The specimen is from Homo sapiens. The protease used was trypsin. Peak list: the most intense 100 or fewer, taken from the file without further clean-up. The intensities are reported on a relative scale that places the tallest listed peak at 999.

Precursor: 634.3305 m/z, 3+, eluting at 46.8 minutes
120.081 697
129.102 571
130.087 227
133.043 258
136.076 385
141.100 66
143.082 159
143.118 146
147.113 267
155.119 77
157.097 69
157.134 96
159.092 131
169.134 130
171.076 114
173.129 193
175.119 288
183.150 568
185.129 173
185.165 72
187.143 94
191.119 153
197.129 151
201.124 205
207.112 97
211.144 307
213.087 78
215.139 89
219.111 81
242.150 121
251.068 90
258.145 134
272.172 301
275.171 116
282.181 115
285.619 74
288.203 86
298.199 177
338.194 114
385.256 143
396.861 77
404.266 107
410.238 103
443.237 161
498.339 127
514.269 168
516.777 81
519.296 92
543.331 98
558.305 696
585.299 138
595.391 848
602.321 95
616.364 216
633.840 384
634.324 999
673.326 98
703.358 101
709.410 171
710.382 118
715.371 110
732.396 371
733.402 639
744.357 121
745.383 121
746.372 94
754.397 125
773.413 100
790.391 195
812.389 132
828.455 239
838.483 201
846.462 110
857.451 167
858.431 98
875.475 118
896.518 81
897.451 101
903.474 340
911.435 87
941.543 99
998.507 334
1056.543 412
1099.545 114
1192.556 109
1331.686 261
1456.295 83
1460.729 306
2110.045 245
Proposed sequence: KFAPVC[Carbamidomethyl]SIC[Carbamidomethyl]ENPIIPR
Confidence: 99%
Calculated mass: 1899.9699 Da; Precursor mass error: -0.1 ppm; Cleavages seen: 11 of 15; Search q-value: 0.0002; From protein: Filamin-binding LIM protein 1 (FBLIM1, Q8WUP2); Organism: Homo sapiens; Precursor neutral mass: 1899.970 Da; Order taken from the database: K1-V5
Peak assignments:
ion	m/z
y1	175.119
y2	272.172
y3	385.256
y4	498.339
y5	595.391
y5++	298.199
y7	838.483
y8	998.507
b5	543.331
b6	703.358
b7	790.391
b8	903.474
b10	1192.556
b8-H2O++	443.237
a8	875.475
F immonium	120.081
C(cam) immonium	133.043